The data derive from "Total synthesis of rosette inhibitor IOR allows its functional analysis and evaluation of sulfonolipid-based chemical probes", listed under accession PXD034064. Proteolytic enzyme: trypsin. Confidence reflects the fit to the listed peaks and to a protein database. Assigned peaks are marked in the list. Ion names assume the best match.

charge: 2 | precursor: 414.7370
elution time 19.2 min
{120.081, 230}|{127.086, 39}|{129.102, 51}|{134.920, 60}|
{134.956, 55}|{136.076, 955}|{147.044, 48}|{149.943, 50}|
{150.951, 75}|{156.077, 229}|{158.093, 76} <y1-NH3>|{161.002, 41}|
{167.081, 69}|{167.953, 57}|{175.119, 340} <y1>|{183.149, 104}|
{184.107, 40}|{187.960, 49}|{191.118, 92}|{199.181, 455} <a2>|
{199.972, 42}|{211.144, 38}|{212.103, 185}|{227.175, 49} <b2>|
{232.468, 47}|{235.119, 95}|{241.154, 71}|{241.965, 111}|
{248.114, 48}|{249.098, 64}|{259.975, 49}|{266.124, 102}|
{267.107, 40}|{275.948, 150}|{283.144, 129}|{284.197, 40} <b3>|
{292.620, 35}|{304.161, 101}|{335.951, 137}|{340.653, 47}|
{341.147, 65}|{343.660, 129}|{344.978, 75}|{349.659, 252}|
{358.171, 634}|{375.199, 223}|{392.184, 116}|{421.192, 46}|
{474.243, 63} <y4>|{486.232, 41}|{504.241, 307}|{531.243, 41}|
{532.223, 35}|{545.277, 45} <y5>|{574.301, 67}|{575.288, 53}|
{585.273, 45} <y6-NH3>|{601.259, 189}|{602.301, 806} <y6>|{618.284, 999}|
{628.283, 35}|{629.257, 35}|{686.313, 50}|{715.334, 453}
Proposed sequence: IIGAQGNR
Est. probability: 90%
Molecular formula: C34H61N13O11 | Matched intensity: 20% | Bond coverage: 4 of 7 | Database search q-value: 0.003 | Protein: 6-phosphofructokinase (PTSG_05032, F2U9B3) | Position in protein: 381-388 | Residues the ladder does not order: Q5-N7